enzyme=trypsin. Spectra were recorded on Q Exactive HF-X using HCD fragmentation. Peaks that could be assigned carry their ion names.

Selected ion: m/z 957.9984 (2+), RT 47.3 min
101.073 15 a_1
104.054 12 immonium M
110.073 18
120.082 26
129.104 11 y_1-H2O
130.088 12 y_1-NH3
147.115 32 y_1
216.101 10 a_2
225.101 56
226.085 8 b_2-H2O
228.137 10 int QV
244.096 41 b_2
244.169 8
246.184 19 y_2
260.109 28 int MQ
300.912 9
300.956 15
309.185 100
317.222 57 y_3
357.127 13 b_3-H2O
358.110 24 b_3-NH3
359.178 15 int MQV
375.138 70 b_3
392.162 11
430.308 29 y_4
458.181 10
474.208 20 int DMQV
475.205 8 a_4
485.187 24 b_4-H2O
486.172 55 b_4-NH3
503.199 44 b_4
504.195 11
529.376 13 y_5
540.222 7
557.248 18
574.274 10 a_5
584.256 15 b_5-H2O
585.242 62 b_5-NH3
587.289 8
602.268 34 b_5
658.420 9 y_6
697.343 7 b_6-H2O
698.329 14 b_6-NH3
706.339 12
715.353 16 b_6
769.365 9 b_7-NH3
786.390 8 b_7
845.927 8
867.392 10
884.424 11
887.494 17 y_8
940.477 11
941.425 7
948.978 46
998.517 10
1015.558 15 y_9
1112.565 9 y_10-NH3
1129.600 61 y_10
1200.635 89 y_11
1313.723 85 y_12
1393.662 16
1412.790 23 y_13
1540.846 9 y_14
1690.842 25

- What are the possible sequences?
  QDMQVLANQNDEVIAVK
Conf.: 99%
Close rivals: -

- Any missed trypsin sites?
  None were missed.